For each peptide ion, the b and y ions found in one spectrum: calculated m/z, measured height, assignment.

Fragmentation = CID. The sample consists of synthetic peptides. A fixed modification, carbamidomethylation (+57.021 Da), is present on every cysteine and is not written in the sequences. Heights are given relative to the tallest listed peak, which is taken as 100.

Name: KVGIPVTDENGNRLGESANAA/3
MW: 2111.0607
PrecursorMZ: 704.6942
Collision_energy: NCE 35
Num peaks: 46
228.1707 1 b2
275.1350 6 y3
285.1921 1 b3
346.1721 1 y4
348.2262 1 b7 2+
398.2762 17 b4
405.7396 1 b8 2+
433.2041 11 y5
470.2609 4 b9 2+
495.3289 3 b5
527.2824 4 b10 2+
530.2625 3 y11 2+
555.7931 3 b11 2+
562.2467 6 y6
587.2840 3 y12 2+
594.3973 5 b6
612.8146 4 b12 2+
619.2682 14 y7
651.8053 100 y13 2+
690.8651 25 b13 2+
695.4450 24 b7
709.3187 1 y14 2+
732.3522 7 y8
747.4072 53 b14 2+
759.8426 3 y15 2+
775.9179 19 b15 2+
809.3768 1 y16 2+
810.4720 3 b8
840.4392 90 b16 2+
857.9032 23 y17 2+
883.9552 38 b17 2+
888.4534 2 y9
914.4452 1 y18 2+
919.4738 85 b18 2+
939.5146 3 b9
942.9559 4 y19 2+
976.4952 95 b19 2+
992.4902 11 y20 2+
1002.4963 1 y10
1012.0138 18 b20 2+
1053.5575 3 b10
1059.5178 1 y11
1110.5790 2 b11
1173.5607 1 y12
1224.6219 1 b12
1302.6033 1 y13

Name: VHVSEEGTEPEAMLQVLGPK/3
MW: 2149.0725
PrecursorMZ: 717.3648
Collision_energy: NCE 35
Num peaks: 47
237.1346 3 b2
244.1656 5 y2
257.1734 1 y5 2+
301.1870 64 y3
321.2027 1 y6 2+
336.2030 3 b3
341.1638 1 b6 2+
369.6745 1 b7 2+
377.7447 1 y7 2+
414.2711 11 y4
420.1983 2 b8 2+
423.2350 1 b4
478.7835 1 y9 2+
484.7196 9 b9 2+
513.3395 22 y5
533.2460 3 b10 2+
543.3048 2 y10 2+
552.2776 3 b5
591.8312 3 y11 2+
597.7673 13 b11 2+
633.2858 41 b12 2+
641.3981 3 y6
656.3525 1 y12 2+
681.3203 10 b6
698.8061 35 b13 2+
738.3417 5 b7
754.4822 3 y7
755.3481 82 b14 2+
799.9084 2 y15 2+
839.3893 13 b8
868.9116 3 b16 2+
885.5226 2 y8
907.9457 3 y17 2+
953.9644 7 b18 2+
956.5598 2 y9
957.4799 21 y18 2+
968.4319 100 b9
1002.4908 52 b19 2+
1026.0093 1 y19 2+
1065.4847 1 b10
1085.6023 1 y10
1182.6552 1 y11
1194.5273 3 b11
1265.5645 2 b12
1311.6978 1 y12
1396.6050 1 b13
1469.7668 1 y14

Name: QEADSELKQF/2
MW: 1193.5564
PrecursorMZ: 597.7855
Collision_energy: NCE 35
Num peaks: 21
166.0863 1 y1
258.1085 19 b2
294.1448 58 y2
329.1456 9 b3
376.2029 6 y6 2+
422.2398 94 y3
444.1725 10 b4
451.2167 9 b8 2+
469.2349 9 y8 2+
515.2460 100 b9 2+
531.2045 5 b5
535.3239 69 y4
660.2471 17 b6
664.3665 22 y5
751.3985 52 y6
773.3312 31 b7
866.4254 31 y7
901.4261 87 b8
937.4625 45 y8
1029.4847 22 b9
1066.5051 5 y9